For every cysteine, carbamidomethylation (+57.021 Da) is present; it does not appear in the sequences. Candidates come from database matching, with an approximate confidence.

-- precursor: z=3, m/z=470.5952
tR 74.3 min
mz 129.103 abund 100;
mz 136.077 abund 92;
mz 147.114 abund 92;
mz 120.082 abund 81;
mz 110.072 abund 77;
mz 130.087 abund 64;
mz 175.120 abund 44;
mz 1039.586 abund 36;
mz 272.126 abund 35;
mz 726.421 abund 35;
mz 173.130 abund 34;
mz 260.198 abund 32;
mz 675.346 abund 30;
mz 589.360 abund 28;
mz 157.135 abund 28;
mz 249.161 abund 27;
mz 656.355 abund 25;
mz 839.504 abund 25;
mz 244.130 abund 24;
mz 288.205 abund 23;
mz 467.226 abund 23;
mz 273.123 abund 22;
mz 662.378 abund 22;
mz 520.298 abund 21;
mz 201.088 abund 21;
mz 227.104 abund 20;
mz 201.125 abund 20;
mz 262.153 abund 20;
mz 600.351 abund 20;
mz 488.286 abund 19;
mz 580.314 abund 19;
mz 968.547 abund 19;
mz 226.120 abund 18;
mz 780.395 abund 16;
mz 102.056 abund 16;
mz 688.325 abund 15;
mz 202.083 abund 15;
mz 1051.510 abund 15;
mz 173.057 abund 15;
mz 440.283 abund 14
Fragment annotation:
ion	m/z
y(1) +K	147.11
y(2) +I	260.20
y(5) +SEL	589.36
y(6) +H	726.42
y(7) +L	839.50
y(8) +E	968.55
y(9) +A	1039.59
y(9) 2+	520.30
b(3) +VN(+0.98)G	272.13
y(1)-H2O	129.10
y(1)-NH3	130.09
a(3)	244.13
internal-ELHS	467.23
Imm-E	102.06
Imm-H	110.07
Peptide: VN(+0.98)GVAELHSELIK (0.95)
Mods: deamidation on N2
Elemental formula: C62H104N16O21
Precursor mass error: +5.4 ppm
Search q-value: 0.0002
Order not fixed by the main ion series: V1-G3, S9-L11

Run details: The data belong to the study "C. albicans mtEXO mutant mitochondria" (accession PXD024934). Organism(s): Candida albicans. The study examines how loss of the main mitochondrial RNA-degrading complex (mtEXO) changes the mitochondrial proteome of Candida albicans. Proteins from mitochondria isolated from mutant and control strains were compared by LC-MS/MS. The sample: material: isolated mitochondria; extract: FASP trypsin digest. Digestion protease: trypsin. The peptide ions were fragmented by HCD; the mass spectrometer was LTQ Orbitrap Elite.